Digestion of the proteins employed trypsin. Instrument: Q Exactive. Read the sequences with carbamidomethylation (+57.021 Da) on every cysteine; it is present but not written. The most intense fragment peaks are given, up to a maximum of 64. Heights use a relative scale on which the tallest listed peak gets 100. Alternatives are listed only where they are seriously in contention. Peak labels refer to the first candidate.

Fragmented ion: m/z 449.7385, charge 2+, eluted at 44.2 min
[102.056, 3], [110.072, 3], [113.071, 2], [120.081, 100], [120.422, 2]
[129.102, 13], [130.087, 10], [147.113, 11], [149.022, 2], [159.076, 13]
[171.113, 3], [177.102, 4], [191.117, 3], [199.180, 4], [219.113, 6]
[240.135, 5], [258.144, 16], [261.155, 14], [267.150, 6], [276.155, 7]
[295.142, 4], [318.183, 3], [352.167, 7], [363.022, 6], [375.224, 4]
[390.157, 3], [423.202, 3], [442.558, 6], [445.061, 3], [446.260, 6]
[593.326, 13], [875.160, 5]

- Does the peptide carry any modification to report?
  No, none.

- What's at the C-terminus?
  The residue is lysine (K).

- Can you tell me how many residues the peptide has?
  8 residues in total.

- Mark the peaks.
  147.113: y1 +K | 276.155: y2 +E | 375.224: y3 +V | 446.260: y4 +A | 593.326: y5 +F | 159.076: b2 +TG | 129.102: y1-H2O | 130.087: y1-NH3 | 258.144: y2-H2O | 171.113: AV internal | 191.117: FA-CO internal | 219.113: FA internal | 267.150: FF-CO internal | 295.142: FF internal | 318.183: FAV internal | 352.167: GFF internal | 423.202: GFFA internal | 102.056: imm(E) | 120.081: imm(F)

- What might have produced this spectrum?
  TGFFAVEK - 99%

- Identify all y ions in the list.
  y1, y2, y3, y4 and y5.

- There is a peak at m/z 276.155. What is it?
  The peak at m/z 276.155 comes from y2, that is, the last 2 residues (EK), charge 1+.

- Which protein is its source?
  ABC transporter ATP-binding protein (HMPREF9195_02169, A0AA87NSK5, Treponema medium), residues 237 to 244.

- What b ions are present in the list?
  b2.